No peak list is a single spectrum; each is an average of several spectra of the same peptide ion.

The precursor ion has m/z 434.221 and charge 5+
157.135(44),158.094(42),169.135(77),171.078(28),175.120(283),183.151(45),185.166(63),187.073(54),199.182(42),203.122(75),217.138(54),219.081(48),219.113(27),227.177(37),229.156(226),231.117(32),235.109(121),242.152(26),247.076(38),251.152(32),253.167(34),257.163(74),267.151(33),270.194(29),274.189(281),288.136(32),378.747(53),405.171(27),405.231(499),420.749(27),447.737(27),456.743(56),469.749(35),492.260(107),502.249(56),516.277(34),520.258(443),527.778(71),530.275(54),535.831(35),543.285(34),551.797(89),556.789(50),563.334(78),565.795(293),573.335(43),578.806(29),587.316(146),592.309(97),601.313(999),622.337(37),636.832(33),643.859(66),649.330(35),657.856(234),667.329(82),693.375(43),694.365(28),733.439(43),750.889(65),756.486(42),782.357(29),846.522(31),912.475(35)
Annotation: 175.12 y1, 274.19 y2, 405.23 y3, 203.12 y3++, 520.26 y4, 667.33 y5, 782.36 y6, 270.19 b2, 912.48 b7, 456.74 b7++, 530.28 b8++, 565.80 b9++, 601.31 b10++, 657.86 b11++, 693.38 b12++, 750.89 b13++, 158.09 y1-NH3, 257.16 y2-NH3, 502.25 y4-H2O, 253.17 b2-NH3, 447.74 b7-H2O++, 556.79 b9-H2O++, 592.31 b10-H2O++, 187.07 internal AD, 219.08 internal DM-CO, 219.11 internal FA, 231.12 internal MV, 247.08 internal DM
First choice: IRFKDHDFAAIADFDMVR (confidence 0.99)
Mods: none; Formula: C98H147N27O27S; Theoretical neutral mass: 2166.0680 Da; Share of listed intensity explained: 67%

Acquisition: This one is from Escherichia coli. Precursors were fragmented using HCD.